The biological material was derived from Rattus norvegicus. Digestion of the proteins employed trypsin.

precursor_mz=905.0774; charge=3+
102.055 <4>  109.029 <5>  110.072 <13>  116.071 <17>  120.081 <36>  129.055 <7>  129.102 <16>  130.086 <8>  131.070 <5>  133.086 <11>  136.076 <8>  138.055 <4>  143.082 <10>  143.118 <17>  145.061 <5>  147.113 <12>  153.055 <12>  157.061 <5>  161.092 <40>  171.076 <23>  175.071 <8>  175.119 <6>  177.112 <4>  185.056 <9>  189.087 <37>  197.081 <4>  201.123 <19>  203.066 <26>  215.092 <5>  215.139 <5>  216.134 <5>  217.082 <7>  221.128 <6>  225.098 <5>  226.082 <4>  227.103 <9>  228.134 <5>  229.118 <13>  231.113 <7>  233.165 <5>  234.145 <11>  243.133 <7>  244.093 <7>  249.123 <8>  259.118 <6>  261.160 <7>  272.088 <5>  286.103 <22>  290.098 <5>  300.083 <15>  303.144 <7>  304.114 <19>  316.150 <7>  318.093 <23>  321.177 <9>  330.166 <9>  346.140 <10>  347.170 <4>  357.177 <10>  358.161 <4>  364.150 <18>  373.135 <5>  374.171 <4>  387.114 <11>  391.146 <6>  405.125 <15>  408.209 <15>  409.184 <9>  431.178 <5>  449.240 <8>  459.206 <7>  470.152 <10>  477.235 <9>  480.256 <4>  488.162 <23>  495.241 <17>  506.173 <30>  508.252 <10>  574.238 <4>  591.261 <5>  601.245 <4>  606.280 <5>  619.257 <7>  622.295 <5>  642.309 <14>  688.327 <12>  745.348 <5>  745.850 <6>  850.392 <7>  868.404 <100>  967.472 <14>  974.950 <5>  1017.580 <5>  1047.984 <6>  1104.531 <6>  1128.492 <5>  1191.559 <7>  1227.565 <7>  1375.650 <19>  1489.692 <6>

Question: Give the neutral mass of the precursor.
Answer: 2712.210 Da, obtained as 3 × (m/z − 1.00728).

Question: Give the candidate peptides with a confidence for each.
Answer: {"TSDSDIFTDIENPSSHVPEFSSSSK": "99%"}

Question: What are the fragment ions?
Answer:
mz,ion
868.404,y8
161.092,y3++
189.087,b2
120.081,Imm-F
506.173,b5
203.066,internal SD
488.162,b5-H2O
318.093,internal DSD
171.076,b2-H2O
286.103,b3-H2O
201.123,internal DI-CO
304.114,b3
1375.650,y13
364.150,internal FTD
495.241,y5
129.102,y1-H2O
300.083,internal DSD-H2O
408.209,y4
405.125,internal SDSD
967.472,y9
642.309,y6
110.072,Imm-H
229.118,internal DI
688.327,y13++
147.113,y1
234.145,y2
346.140,internal FTD-H2O
508.252,internal PSSHV
357.177,internal IEN
477.235,y5-H2O
185.056,internal SD-H2O
321.177,y3
409.184,internal PSSH
330.166,internal TDI
227.103,internal PE
130.086,y1-NH3
249.123,internal FT
175.071,internal SS
316.150,internal SDI
261.160,internal IF
243.133,internal IE
619.257,b6
850.392,y8-H2O
231.113,internal FT-H2O
217.082,internal TD
459.206,internal TDIE
1191.559,y11
244.093,internal EN
1047.984,y19++
391.146,b4
1104.531,y10
1489.692,y14
745.850,y14++ isotope
221.128,internal FT-CO
290.098,internal SDS
373.135,b4-H2O
225.098,internal SH
745.348,y14++
591.261,a6
233.165,internal IF-CO
272.088,internal SDS-H2O
216.134,y2-H2O
215.139,internal IE-CO
157.061,internal SS-H2O
431.178,internal DSDI
374.171,internal PEF
601.245,b6-H2O
102.055,Imm-E
226.082,internal EN-H2O
358.161,internal DIE

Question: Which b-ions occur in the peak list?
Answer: b2, b3, b4, b5 and b6.

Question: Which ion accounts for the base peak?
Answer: What appears at m/z 868.404 is y8, namely the last 8 residues (PEFSSSSK), charge 1+.

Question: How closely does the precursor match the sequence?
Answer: By calculation the m/z is 905.0752, which means an error of +2.4 ppm.